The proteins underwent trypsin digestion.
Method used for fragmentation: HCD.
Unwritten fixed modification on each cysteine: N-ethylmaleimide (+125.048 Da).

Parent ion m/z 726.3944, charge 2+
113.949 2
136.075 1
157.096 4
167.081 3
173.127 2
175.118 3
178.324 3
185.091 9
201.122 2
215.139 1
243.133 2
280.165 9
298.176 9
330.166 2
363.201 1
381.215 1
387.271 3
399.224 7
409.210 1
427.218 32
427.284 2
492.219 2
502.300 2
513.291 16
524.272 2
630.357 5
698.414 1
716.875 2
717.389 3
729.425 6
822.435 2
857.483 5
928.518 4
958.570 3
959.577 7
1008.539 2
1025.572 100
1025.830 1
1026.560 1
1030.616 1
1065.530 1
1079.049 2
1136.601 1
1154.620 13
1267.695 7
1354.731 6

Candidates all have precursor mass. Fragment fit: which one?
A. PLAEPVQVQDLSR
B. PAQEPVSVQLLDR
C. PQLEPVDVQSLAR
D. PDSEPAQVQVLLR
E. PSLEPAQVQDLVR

Option E. Ion matches (b and y): 3 for A, 2 for B, 2 for C, 2 for D and 18 for E.

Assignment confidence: secure, 99%
Fragment assignments: y1 175.118 | y3 387.271 | y4 502.300 | y5 630.357 | y6 729.425 | y7 857.483 | y8 928.518 | y9 1025.572 | y9^2 513.291 | y10 1154.620 | y11 1267.695 | y12 1354.731 | b2 185.091 | b3 298.176 | b4 427.218 | b5 524.272 | b8 822.435 | b10 1065.530 | y9-NH3 1008.539 | y10-H2O 1136.601 | b2-H2O 167.081 | b3-H2O 280.165 | b4-H2O 409.210 | a2 157.096 | a4 399.224 | precursor-H2O^2 717.389 | int(SL-CO) 173.127 | int(SL) 201.122 | int(LE-CO) 215.139 | int(LE) 243.133 | int(SLE) 330.166